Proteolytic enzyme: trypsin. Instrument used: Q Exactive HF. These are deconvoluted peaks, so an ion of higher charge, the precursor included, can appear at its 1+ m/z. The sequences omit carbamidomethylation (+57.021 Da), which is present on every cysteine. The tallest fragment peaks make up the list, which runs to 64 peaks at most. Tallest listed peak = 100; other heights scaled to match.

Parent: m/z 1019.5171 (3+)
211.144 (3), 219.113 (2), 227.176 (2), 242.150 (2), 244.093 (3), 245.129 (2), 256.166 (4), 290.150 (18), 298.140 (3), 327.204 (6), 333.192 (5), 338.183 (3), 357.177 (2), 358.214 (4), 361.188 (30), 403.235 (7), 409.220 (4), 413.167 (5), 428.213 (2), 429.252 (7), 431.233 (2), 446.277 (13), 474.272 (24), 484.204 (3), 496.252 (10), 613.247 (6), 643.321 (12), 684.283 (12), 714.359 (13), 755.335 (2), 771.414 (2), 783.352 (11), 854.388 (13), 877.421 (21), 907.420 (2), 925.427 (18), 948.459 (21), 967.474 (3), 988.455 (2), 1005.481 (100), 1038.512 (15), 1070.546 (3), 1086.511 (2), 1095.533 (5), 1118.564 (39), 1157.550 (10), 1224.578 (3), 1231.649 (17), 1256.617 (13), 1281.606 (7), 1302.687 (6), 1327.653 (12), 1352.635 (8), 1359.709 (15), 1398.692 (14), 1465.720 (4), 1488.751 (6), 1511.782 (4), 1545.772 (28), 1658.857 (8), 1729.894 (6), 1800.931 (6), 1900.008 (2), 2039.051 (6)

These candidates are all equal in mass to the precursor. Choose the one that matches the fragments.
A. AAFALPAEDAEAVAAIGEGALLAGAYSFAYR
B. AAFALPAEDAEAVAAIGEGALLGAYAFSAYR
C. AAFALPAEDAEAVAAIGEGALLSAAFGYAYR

Option B: AAFALPAEDAEAVAAIGEGALLGAYAFSAYR.

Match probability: 99%
Peak annotations: [(1005.48, "y9+"), (1118.56, "y10+"), (361.19, "b4+"), (1545.77, "y15+"), (474.27, "b5+"), (877.42, "y7+"), (948.46, "y8+"), (290.15, "b3+"), (1231.65, "y11+"), (1359.71, "y13+"), (1398.69, "b15+"), (714.36, "y6+"), (446.28, "a5+"), (1256.62, "b13+"), (1327.65, "b14+"), (643.32, "y5+"), (496.25, "y4+"), (1157.55, "b12+"), (1658.86, "y16+"), (403.24, "internal-AFAL"), (429.25, "internal-FALP"), (1302.69, "y12+"), (613.25, "internal-PAEDAE"), (1488.75, "y14+"), (1800.93, "y18+"), (1729.89, "y17+"), (413.17, "internal-PAED"), (333.19, "a4+"), (409.22, "y3+"), (256.17, "internal-AAI"), (1511.78, "b16+"), (338.18, "y2+"), (244.09, "internal-GEG"), (211.14, "internal-LP"), (484.20, "internal-PAEDA"), (298.14, "internal-PAE"), (242.15, "internal-AVA"), (219.11, "internal-AF"), (1086.51, "b11+"), (1900.01, "y19+"), (227.18, "internal-LL"), (357.18, "internal-IGEG"), (988.46, "y9-NH3+")]